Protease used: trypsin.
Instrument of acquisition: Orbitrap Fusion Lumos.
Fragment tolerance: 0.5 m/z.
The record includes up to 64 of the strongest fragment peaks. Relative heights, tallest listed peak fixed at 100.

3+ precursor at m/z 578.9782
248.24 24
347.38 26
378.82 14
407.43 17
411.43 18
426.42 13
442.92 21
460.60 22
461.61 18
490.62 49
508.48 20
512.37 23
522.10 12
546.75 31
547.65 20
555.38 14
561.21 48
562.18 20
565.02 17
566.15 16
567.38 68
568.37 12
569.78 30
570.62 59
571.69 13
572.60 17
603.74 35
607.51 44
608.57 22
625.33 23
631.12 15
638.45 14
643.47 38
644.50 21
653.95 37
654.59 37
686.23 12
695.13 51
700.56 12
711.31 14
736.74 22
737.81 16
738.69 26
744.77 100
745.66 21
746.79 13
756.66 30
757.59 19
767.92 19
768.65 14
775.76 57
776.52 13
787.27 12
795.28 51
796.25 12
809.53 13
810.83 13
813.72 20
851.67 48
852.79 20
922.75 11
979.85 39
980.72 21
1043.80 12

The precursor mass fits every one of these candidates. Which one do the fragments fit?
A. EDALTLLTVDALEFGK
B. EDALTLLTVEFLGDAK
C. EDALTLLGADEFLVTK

C fits best. Matches (b and y ions) = 8 for A, 8 for B and 18 for C.

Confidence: 0.99
What each peak is: 248.24 [y2], 347.38 [y3], 460.60 [y4], 607.51 [y5], 736.74 [y6], 851.67 [y7], 922.75 [y8], 979.85 [y9], 490.62 [y9^2], 546.75 [y10^2], 603.74 [y11^2], 653.95 [y12^2], 643.47 [b6], 756.66 [b7], 813.72 [b8], 407.43 [b8^2], 442.92 [b9^2], 565.02 [b11^2], 638.45 [b12^2], 695.13 [b13^2], 744.77 [b14^2], 795.28 [b15^2], 411.43 [b4-H2O], 512.37 [b5-H2O], 686.23 [b13-H2O^2], 608.57 [y5 isotope], 757.59 [b7 isotope], 852.79 [y7 isotope], 980.72 [y9 isotope]